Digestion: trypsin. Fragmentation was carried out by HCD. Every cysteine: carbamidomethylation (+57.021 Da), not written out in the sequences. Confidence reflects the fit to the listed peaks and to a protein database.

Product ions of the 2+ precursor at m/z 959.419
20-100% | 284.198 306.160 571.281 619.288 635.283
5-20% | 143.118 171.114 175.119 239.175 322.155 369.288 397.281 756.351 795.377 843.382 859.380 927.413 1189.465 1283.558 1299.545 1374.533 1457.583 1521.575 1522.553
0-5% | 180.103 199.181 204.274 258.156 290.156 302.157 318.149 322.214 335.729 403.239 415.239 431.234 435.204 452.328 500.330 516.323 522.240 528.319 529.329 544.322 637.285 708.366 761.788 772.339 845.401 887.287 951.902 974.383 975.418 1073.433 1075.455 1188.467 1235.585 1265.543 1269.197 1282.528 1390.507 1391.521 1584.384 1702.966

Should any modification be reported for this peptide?
Yes, report oxidation on M5.

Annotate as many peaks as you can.
143.12 [a2] | 171.11 [b2] | 175.12 [y1] | 284.20 [b3] | 306.16 [y2] | 318.15 [IM(+15.99)G internal] | 322.16 [SHP internal] | 369.29 [a4] | 397.28 [b4] | 431.23 [IIM(+15.99)G internal] | 435.20 [y3] | 516.32 [a5] | 522.24 [y4] | 544.32 [b5] | 619.29 [y5] | 756.35 [y6] | 843.38 [y7] | 845.40 [b8] | 1073.43 [y9] | 1075.46 [b10] | 1188.47 [y10] | 1299.55 [b12] | 1374.53 [y12] | 1521.58 [y13]

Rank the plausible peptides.
GIIIM(+15.99)GEDDDSHPSEMR
How sure: 99%

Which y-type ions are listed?
y1, y2, y3, y4, y5, y6, y7, y9, y10, y12 and y13.

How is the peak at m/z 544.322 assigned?
m/z 544.322 is due to b5, that is, the first 5 residues (GIIIM), charge 1+.

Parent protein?
PITH domain-containing protein 1 (PITHD1, Q9GZP4), residues 90 to 106.

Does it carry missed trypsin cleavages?
None.